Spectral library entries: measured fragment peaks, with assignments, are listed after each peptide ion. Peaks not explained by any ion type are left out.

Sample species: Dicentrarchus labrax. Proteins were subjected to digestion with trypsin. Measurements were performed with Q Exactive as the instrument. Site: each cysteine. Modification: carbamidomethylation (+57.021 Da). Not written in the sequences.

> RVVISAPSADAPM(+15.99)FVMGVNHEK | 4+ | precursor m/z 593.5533
167.08; 0.12 = int PS-H2O
185.09; 0.09 = int PS
245.09; 0.13 = int PM(+15.99)
274.10; 0.09 = int SAD
355.24; 0.18 = b3
371.16; 0.27 = int PSAD
413.21; 0.10 = y3
440.33; 0.09 = a4
442.19; 0.23 = int PSADA
468.33; 0.15 = b4
527.26; 0.14 = y4
527.37; 0.09 = a5
537.35; 0.55 = b5-H2O
539.24; 0.08 = int PSADAP
555.36; 0.40 = b5
598.40; 0.84 = a6
626.40; 1.00 = b6
652.81; 0.15 = y11++
683.35; 0.35 = y6
814.39; 0.33 = y7
913.45; 0.11 = y8
1060.53; 0.11 = y9
1240.62; 0.10 = y11-CH4SO
1304.61; 0.11 = y11
Estimated confidence: highly likely